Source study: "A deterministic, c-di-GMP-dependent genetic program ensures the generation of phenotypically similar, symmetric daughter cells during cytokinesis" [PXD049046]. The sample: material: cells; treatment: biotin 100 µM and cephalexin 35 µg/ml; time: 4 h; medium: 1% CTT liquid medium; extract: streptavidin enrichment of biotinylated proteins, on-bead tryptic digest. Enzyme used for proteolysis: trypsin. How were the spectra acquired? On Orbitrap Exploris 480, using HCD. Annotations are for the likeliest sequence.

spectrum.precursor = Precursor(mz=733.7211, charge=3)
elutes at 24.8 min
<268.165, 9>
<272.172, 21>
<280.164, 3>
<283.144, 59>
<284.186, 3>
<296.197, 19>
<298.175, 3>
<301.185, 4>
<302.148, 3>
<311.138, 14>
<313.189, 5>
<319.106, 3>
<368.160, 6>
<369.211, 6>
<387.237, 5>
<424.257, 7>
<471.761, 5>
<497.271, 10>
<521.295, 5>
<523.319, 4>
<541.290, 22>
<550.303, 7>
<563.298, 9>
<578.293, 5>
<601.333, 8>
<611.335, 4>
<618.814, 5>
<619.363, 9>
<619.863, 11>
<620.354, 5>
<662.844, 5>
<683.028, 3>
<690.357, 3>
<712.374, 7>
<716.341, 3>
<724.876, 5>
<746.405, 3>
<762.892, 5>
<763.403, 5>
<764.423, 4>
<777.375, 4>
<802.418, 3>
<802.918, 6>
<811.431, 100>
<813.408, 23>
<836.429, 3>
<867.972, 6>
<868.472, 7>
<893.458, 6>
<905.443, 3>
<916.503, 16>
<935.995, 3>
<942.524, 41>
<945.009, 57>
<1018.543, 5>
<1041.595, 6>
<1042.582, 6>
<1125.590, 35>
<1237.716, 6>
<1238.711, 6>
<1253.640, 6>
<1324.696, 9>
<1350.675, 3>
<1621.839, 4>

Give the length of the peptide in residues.
The peptide is 20 residues long.

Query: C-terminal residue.
Arginine (R).

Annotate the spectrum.
y2+ +PR (272.172), y5+ +ISE (601.333), y7+ +PD (813.408), y10+ +PSK (1125.590), y10++ (563.298), y11+ +Q (1253.640), y12+ +A (1324.696), y12++ (662.844), y13++ +V (712.374), y15+ +PT (1621.839), y15++ (811.431), y16++ +L (867.972), y17++ +P (916.503), y17+++ (611.335), y18++ +G (945.009), y19++ +F (1018.543), b2+ +YF (311.138), b3+ +G (368.160), b5+ +PL (578.293), y11-NH3++ (618.814), y15-H2O++ (802.418), y15-NH3++ (802.918), y18-H2O++ (935.995), a2+ (283.144), a5+ (550.303), internal GPL (268.165), internal PTV-H2O (280.164), internal PTV (298.175), internal FGP (302.148), internal PSK (313.189), internal PTVA (369.211), internal PTVAQ (497.271), y16++ iso1 (868.472)

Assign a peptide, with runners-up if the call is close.
YFGPLPTVAQPSKPDISEPR (prob. 99%)
Further peaks fit a co-eluting peptide: AGVPVVPVALQGTEK, 2+, precursor 732.92. Ions: b5+ (424.257), b6+ (523.319), y7+ (746.405), y9+ (942.524), y10+ (1041.595), y12+ (1237.716)